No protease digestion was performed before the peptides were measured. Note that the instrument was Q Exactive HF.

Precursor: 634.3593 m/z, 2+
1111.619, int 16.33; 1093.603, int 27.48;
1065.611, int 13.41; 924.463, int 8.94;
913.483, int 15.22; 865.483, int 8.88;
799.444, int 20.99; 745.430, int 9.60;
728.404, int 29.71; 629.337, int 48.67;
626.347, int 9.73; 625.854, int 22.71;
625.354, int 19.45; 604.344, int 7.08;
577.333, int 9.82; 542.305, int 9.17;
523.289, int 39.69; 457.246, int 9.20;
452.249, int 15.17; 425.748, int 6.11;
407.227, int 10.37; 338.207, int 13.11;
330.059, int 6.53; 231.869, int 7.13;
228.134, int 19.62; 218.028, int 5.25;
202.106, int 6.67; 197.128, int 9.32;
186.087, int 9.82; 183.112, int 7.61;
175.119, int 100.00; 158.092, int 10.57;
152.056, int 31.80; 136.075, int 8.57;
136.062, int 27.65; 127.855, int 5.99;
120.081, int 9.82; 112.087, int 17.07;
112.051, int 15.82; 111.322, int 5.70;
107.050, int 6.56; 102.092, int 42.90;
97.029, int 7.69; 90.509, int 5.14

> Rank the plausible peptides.
[Gln->pyro-Glu]-QLLNAVSRVER 0.99

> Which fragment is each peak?
y1	175.12
y6	745.43
b3	338.21
b4	452.25
b5	523.29
b8	865.48
b10	1093.60
y1-NH3	158.09
y4-NH3	542.31
y5-NH3	629.34
y6-NH3	728.40
y7-NH3	799.44
y8-NH3	913.48
y8-NH3++	457.25
b6-H2O	604.34
a2	197.13
precursor-H2O++	625.35
precursor-NH3++	625.85
int. NA	186.09
int. LN	228.13
R-NH3 immonium	112.09